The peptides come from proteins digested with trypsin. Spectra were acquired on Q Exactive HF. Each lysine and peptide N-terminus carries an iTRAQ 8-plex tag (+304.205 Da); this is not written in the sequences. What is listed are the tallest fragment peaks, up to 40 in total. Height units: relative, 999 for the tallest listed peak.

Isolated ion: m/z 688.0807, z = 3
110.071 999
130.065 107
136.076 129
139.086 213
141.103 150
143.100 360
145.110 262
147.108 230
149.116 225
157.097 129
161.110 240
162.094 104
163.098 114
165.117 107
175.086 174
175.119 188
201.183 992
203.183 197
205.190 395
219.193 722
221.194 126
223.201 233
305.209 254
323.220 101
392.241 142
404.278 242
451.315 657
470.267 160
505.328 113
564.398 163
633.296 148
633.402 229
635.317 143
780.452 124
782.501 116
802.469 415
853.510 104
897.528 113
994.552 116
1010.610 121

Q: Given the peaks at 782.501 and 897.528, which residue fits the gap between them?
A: Taking the difference yields 115.027, in agreement with aspartate (D), residue mass 115.027.

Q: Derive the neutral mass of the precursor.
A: With 1.00728 as the proton mass, (m/z − 1.00728) × 3 = 2061.220 Da.

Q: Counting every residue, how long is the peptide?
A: The peptide has 13 residues.

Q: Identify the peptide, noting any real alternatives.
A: VQGVNHLLDAFIK - very high

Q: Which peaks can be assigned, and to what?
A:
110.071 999 H immonium
130.065 107 unassigned
136.076 129 unassigned
139.086 213 unassigned
141.103 150 unassigned
143.100 360 unassigned
145.110 262 unassigned
147.108 230 unassigned
149.116 225 unassigned
157.097 129 unassigned
161.110 240 unassigned
162.094 104 unassigned
163.098 114 unassigned
165.117 107 unassigned
175.086 174 unassigned
175.119 188 unassigned
201.183 992 unassigned
203.183 197 unassigned
205.190 395 unassigned
219.193 722 unassigned
221.194 126 unassigned
223.201 233 unassigned
305.209 254 cleaved tag
323.220 101 unassigned
392.241 142 unassigned
404.278 242 b1
451.315 657 y1
470.267 160 b6 2+
505.328 113 unassigned
564.398 163 y2
633.296 148 unassigned
633.402 229 unassigned
635.317 143 unassigned
780.452 124 unassigned
782.501 116 y4
802.469 415 b5
853.510 104 unassigned
897.528 113 y5
994.552 116 unassigned
1010.610 121 y6

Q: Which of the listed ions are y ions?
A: y1, y2, y4, y5 and y6.

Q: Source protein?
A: Leucine carboxyl methyltransferase 1 (A0A3Q1EY06), residues 65 to 77.

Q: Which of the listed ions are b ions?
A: b1, b5 and b6.